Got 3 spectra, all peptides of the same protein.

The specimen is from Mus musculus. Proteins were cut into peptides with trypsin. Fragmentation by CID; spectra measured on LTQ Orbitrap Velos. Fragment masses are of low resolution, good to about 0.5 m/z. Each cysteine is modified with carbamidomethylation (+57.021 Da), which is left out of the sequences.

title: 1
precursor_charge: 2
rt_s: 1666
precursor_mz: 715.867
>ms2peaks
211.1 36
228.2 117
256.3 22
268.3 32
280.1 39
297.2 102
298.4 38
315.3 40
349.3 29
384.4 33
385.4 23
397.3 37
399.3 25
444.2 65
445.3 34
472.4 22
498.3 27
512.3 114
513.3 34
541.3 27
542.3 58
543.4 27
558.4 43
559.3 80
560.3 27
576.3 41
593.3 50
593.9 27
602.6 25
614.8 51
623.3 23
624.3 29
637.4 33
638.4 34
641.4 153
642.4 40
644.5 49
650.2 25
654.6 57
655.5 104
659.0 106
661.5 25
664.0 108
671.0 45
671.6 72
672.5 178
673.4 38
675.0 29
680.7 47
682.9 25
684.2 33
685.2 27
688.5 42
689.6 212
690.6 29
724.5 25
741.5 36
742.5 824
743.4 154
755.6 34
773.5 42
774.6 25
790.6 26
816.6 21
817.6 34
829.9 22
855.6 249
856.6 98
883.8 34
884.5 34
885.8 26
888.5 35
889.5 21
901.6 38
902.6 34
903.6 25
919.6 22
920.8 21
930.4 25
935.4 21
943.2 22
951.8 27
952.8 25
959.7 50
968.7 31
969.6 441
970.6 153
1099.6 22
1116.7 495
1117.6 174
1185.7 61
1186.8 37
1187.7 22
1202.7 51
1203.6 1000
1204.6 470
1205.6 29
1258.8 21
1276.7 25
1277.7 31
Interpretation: NLSFNITEDELK[Label:13C(6)15N(2)] 99%
Fragment annotation: [(211.1, "b2-NH3"), (228.2, "b2"), (268.3, "y2"), (297.2, "b3-H2O"), (315.3, "b3"), (397.3, "y3"), (512.3, "y4"), (513.3, "y4 iso1"), (558.4, "b5-H2O"), (559.3, "b5-NH3"), (560.3, "b5-NH3 iso1"), (576.3, "b5"), (641.4, "y5"), (642.4, "y5 iso1"), (659.0, "y11^2+"), (672.5, "b6-NH3"), (673.4, "b6-NH3 iso1"), (689.6, "b6"), (690.6, "b6 iso1"), (724.5, "y6-H2O"), (742.5, "y6"), (743.4, "y6 iso1"), (773.5, "b7-NH3"), (774.6, "b7-NH3 iso1"), (790.6, "b7"), (855.6, "y7"), (856.6, "y7 iso1"), (901.6, "b8-H2O"), (919.6, "b8"), (969.6, "y8"), (970.6, "y8 iso1"), (1099.6, "y9-NH3"), (1116.7, "y9"), (1117.6, "y9 iso1"), (1185.7, "y10-H2O"), (1186.8, "y10-H2O iso1"), (1203.6, "y10"), (1204.6, "y10 iso1"), (1258.8, "b11-H2O"), (1276.7, "b11")]

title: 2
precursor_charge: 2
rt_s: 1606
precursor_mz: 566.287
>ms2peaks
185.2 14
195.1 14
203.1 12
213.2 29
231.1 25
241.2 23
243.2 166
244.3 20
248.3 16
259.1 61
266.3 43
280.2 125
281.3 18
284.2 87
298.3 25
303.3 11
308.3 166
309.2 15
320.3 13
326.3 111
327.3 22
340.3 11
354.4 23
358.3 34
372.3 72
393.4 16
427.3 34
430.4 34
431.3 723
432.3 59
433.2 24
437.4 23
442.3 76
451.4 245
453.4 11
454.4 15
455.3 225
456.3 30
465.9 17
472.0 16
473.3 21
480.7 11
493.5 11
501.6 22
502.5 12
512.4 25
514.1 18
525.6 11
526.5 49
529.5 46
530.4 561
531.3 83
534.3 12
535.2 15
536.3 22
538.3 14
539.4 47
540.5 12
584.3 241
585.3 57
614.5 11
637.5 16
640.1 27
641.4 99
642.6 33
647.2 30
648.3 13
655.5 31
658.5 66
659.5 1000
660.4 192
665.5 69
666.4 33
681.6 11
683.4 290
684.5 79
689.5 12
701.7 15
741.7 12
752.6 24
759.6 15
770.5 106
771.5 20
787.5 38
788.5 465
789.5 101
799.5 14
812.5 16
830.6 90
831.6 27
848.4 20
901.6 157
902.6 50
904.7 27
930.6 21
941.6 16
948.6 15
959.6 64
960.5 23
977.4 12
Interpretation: ETLEEVFEK[Label:13C(6)15N(2)] 99%
Fragment annotation: [(213.2, "b2-H2O"), (231.1, "b2"), (284.2, "y2"), (326.3, "b3-H2O"), (431.3, "y3"), (432.3, "y3 iso1"), (451.4, "y7^2+"), (455.3, "b4-H2O"), (456.3, "b4-H2O iso1"), (473.3, "b4"), (512.4, "y4-H2O"), (530.4, "y4"), (531.3, "y4 iso1"), (584.3, "b5-H2O"), (585.3, "b5-H2O iso1"), (641.4, "y5-H2O"), (642.6, "y5-H2O iso1"), (659.5, "y5"), (660.4, "y5 iso1"), (683.4, "b6-H2O"), (684.5, "b6-H2O iso1"), (770.5, "y6-H2O"), (788.5, "y6"), (789.5, "y6 iso1"), (830.6, "b7-H2O"), (831.6, "b7-H2O iso1"), (901.6, "y7"), (902.6, "y7 iso1"), (959.6, "b8-H2O"), (960.5, "b8-H2O iso1")]

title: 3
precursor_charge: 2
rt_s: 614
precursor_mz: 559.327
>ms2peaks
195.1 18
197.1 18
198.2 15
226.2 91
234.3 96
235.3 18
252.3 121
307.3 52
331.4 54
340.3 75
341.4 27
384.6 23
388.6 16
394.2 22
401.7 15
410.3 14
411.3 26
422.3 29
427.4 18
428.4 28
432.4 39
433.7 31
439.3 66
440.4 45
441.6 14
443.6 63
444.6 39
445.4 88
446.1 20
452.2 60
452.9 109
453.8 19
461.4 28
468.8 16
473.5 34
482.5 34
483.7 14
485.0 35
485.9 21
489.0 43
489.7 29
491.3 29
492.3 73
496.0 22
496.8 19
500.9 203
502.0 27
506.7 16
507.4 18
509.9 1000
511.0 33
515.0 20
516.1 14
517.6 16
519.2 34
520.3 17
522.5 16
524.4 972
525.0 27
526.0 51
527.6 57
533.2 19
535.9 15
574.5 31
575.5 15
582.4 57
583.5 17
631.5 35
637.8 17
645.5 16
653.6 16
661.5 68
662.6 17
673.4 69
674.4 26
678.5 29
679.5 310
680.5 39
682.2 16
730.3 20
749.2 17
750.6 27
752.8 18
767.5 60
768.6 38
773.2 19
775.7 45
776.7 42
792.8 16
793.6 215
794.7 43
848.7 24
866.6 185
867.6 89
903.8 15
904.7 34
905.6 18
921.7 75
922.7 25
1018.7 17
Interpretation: VPQNPHGK[Label:13C(6)15N(2)]PK[Label:13C(6)15N(2)] 99%
Fragment annotation: [(234.3, "y2-H2O"), (252.3, "y2"), (307.3, "b3-H2O"), (340.3, "y6^2+"), (411.3, "a4"), (422.3, "b4-NH3"), (428.4, "y4-NH3"), (439.3, "b4"), (445.4, "y4"), (509.9, "y9^2+"), (582.4, "y5"), (583.5, "y5 iso1"), (661.5, "y6-H2O"), (662.6, "y6-H2O iso1"), (673.4, "b6"), (674.4, "b6 iso1"), (679.5, "y6"), (680.5, "y6 iso1"), (793.6, "y7"), (794.7, "y7 iso1"), (866.6, "b8"), (867.6, "b8 iso1"), (904.7, "y8-NH3"), (905.6, "y8-NH3 iso1")]

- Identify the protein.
  Nucleolin (Ncl, P09405).

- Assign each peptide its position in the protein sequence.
  NLSFNITEDELK (401-412), ETLEEVFEK (501-509), VPQNPHGKPK (515-524).

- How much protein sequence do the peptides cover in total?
  31 of 707 residues, which is 4%.